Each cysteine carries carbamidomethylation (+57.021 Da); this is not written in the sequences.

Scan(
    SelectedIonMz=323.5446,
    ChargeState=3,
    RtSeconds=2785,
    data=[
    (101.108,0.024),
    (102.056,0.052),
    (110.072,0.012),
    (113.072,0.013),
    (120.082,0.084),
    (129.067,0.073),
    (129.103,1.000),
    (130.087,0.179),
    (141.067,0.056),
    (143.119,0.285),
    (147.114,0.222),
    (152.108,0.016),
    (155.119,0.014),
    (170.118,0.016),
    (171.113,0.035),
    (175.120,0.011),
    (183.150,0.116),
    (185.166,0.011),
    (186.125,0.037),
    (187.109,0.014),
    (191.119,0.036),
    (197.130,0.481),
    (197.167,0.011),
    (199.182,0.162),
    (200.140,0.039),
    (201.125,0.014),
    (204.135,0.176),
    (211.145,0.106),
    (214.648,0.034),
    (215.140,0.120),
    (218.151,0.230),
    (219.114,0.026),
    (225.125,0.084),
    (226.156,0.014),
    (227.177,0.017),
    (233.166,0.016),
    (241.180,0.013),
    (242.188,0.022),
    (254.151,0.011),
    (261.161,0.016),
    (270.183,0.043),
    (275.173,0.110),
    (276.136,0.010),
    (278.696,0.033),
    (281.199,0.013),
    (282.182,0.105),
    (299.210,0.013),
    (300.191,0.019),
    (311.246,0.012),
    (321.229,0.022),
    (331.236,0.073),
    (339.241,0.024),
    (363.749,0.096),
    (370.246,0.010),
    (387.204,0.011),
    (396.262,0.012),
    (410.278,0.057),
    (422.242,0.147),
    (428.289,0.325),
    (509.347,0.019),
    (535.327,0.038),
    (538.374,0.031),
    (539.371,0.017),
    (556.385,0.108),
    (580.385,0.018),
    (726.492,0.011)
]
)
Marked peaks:
mz,ion
147.11,y(1)
218.15,y(2)
331.24,y(3)
428.29,y(4)
214.65,y(4)^2
556.39,y(5)
278.70,y(5)^2
726.49,y(7)
363.75,y(7)^2
129.10,y(1)-H2O
130.09,y(1)-NH3
200.14,y(2)-H2O
201.13,y(2)-NH3
410.28,y(4)-H2O
270.18,y(5)-NH3^2
225.13,b(2)-H2O
102.06,a(1)
215.14,a(2)
282.18,int. PLA
299.21,int. GLK
339.24,int. LKP
396.26,int. GLKP
101.11,K immonium
Putative peptide: ELGLKPLAK
Confidence in the match: confident
Not ruled out: none
Modified residues: none; Formula: C45H81N11O12; Calculated monoisotopic mass: 967.6066 Da; Precursor mass error: +5.5 ppm; Share of listed intensity explained: 55%; Organism: Candida albicans; Measured neutral mass: 967.612 Da

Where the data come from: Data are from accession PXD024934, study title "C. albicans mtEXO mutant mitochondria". organism=Candida albicans. The sample: material: isolated mitochondria; extract: FASP trypsin digest. Cleaved with trypsin. Mass spectrometer LTQ Orbitrap Elite, fragmentation HCD.